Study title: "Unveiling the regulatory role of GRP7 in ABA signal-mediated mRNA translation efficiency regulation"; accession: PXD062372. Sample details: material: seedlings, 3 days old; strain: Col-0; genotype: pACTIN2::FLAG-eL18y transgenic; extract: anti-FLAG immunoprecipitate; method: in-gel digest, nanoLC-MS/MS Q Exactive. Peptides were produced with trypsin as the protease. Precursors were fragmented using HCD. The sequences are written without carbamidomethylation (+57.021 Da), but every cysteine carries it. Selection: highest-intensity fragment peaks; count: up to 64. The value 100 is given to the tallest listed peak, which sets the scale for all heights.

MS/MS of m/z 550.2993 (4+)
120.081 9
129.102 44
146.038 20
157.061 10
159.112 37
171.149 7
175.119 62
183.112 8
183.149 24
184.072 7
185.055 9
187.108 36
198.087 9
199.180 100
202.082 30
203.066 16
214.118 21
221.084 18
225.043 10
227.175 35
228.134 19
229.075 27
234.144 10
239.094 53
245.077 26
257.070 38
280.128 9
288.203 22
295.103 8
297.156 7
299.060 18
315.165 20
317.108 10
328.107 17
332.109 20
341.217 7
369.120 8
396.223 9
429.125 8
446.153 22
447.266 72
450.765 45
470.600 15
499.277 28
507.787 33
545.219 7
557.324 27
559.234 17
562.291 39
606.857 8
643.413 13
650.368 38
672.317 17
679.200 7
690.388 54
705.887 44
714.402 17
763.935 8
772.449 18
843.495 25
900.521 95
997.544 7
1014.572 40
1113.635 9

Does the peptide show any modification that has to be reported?
Nope.

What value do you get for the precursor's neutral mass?
From (m/z − 1.00728) × 4 we get 2197.168 Da.

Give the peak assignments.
{"internal-SV-CO": 159.11, "y1": 175.12, "internal-NS-H2O": 184.07, "internal-SD-H2O": 185.06, "internal-SV": 187.11, "a2": 199.18, "internal-NS": 202.08, "internal-SD": 203.07, "internal-VN": 214.12, "b2": 227.18, "internal-IN": 228.13, "internal-DE": 245.08, "internal-INS-H2O": 297.16, "internal-INS": 315.17, "internal-NSD": 317.11, "internal-SDE": 332.11, "b3": 341.22, "internal-NSDE": 446.15, "y4": 447.27, "y8 2+": 450.77, "y9-NH3 2+": 499.28, "y9 2+": 507.79, "y10 2+": 557.32, "y5": 562.29, "y11 2+": 606.86, "y12 2+": 650.37, "b6": 672.32, "y6": 690.39, "y13-NH3 2+": 705.89, "y13 2+": 714.40, "y14 2+": 763.94, "y8": 900.52, "y9-NH3": 997.54, "y9": 1014.57, "y10": 1113.64}

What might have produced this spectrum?
IINSDEVQSVVNPIKDGSKR, probability 0.99